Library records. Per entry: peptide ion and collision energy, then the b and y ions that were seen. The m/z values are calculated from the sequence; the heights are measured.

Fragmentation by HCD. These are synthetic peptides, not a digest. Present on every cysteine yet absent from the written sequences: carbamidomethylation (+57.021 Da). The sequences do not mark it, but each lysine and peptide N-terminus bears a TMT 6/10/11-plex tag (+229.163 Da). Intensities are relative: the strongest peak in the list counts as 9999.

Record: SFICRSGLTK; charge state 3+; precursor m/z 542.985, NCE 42
> 239.165:200 "y2^2+"
> 317.202:4499 "b1"
> 376.276:6899 "y1"
> 445.785:700 "y6^2+"
> 447.247:2099 "b5^2+"
> 464.271:9999 "b2"
> 477.323:9398 "y2"
> 490.763:400 "b6^2+"
> 519.274:700 "b7^2+"
> 525.800:800 "y7^2+"
> 575.816:500 "b8^2+"
> 577.355:7001 "b3"
> 582.342:900 "y8^2+"
> 590.407:1700 "y3"
> 626.339:700 "b9^2+"
> 647.429:3300 "y4"
> 655.876:1200 "y9^2+"
> 734.461:4099 "y5"
> 893.486:200 "b5"
> 1050.593:200 "y7"
> 1251.672:200 "b9"

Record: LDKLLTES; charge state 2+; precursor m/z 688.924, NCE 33
> 336.140:300 "y3"
> 343.254:1100 "b1"
> 458.281:3899 "b2"
> 464.815:3701 "b4^2+"
> 521.357:7597 "b5^2+"
> 571.881:5297 "b6^2+"
> 636.402:9999 "b7^2+"
> 815.539:300 "b3"
> 919.566:2500 "y6"
> 928.623:400 "b4"
> 1034.593:800 "y7"
> 1041.707:400 "b5"

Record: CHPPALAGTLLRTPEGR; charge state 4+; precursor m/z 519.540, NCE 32
> 175.119:1899 "y1"
> 232.140:2500 "y2"
> 264.134:1000 "b2^2+"
> 312.660:800 "b3^2+"
> 390.201:4599 "b1"
> 396.705:1500 "b5^2+"
> 458.236:600 "y4"
> 484.616:1300 "y14^3+"
> 488.765:200 "b7^2+"
> 516.967:3000 "y15^3+"
> 521.804:700 "y9^2+"
> 527.260:9599 "b2"
> 550.315:1600 "y10^2+"
> 559.283:1000 "y5"
> 585.833:3701 "y11^2+"
> 642.375:3401 "y12^2+"
> 677.894:4199 "y13^2+"
> 726.420:9999 "y14^2+"
> 774.946:1000 "y15^2+"

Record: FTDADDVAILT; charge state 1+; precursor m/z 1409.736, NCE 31
> 377.239:800 "b1"
> 478.286:500 "b2"
> 593.313:3401 "b3"
> 664.350:700 "b4"
> 779.377:2800 "b5"
> 894.404:9999 "b6"
> 993.473:5297 "b7"
> 1064.510:9599 "b8"
> 1177.594:4899 "b9"
> 1290.678:1800 "b10"